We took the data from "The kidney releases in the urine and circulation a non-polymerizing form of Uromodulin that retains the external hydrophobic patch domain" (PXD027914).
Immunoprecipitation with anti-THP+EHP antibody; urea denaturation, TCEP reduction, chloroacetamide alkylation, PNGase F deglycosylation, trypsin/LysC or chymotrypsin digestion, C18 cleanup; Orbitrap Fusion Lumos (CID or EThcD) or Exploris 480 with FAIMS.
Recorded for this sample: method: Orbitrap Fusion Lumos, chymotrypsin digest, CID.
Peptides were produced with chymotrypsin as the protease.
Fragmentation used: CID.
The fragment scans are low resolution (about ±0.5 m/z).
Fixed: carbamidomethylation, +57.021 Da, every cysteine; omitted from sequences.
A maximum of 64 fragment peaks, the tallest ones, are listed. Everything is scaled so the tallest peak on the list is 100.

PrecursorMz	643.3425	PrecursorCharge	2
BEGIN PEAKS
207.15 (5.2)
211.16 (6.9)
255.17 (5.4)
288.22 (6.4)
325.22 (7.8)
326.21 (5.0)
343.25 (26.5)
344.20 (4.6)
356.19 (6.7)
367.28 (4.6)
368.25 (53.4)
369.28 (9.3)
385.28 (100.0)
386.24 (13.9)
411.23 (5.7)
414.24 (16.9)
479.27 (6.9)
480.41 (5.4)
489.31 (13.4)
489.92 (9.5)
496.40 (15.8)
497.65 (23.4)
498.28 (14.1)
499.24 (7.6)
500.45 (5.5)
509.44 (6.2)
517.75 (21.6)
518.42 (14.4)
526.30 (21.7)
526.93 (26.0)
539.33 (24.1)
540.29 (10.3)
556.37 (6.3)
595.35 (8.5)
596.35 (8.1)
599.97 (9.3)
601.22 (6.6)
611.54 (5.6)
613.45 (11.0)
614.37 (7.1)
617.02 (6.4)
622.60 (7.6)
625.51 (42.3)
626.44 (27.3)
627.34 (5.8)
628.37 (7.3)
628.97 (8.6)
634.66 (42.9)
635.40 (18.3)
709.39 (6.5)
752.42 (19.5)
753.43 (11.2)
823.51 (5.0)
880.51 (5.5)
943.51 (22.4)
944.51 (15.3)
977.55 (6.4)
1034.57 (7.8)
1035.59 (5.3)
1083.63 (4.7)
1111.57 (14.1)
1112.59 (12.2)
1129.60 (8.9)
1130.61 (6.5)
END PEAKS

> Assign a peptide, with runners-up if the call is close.
SFGPGANVGRPAR 99%

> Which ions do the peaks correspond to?
385.28 y7 2+, 634.66 p-H2O 2+, 343.25 y3, 539.33 y5-NH3, 943.51 b10, 526.30 y11 2+, 752.42 y7-NH3, 944.51 b10 isotope, 1111.57 b12, 1112.59 b12 isotope, 753.43 y7-NH3 isotope, 540.29 y5-NH3 isotope, 599.97 y12 2+, 1034.57 y11-NH3, 325.22 y3-H2O, 977.55 y10-NH3, 556.37 y5, 880.51 y9-NH3, 1035.59 y11-NH3 isotope, 207.15 a2, 823.51 y8-NH3, 1083.63 a12

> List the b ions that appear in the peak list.
b10 and b12.

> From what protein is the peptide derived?
Collagen alpha-1(XV) chain (COL15A1, P39059), residues 68 to 80.

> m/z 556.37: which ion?
m/z 556.37: y5, the last 5 residues (GRPAR), charge 1+.